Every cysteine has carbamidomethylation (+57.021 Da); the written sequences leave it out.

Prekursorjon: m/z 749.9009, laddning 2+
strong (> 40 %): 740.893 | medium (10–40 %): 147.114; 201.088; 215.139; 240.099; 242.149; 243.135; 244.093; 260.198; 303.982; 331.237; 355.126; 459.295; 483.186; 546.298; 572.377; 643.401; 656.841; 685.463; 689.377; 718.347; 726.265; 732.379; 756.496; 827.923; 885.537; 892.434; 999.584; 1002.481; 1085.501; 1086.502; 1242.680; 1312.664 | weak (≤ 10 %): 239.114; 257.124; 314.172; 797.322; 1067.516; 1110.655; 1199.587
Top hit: QQDQNEALLQAIK 90%
Precursor mass error: +5.7 ppm
Cleavages seen: 10 of 12
Taxon: Bos taurus
Precursor neutral mass: 1497.787 Da
Annotated peaks: y1+ at 147.114; y2+ at 260.198; y3+ at 331.237; y4+ at 459.295; y5+ at 572.377; y6+ at 685.463; y7+ at 756.496; y8+ at 885.537; y9+ at 999.584; y11+ at 1242.680; b2+ at 257.124; b2-H2O+ at 239.114; b2-NH3+ at 240.099; b3-NH3+ at 355.126; b4-NH3+ at 483.186; b6-NH3+ at 726.265; prec-H2O++ at 740.893; int. EA at 201.088; int. LQ at 242.149; int. QD at 244.093; int. EAL at 314.172

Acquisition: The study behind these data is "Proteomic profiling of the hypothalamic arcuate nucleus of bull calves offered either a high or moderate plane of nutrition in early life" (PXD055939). The biological source of the sample is Bos taurus. Sample conditions: material: hypothalamic arcuate nucleus. Proteins were digested with trypsin. MS instrument: Q Exactive HF | fragmentation: HCD.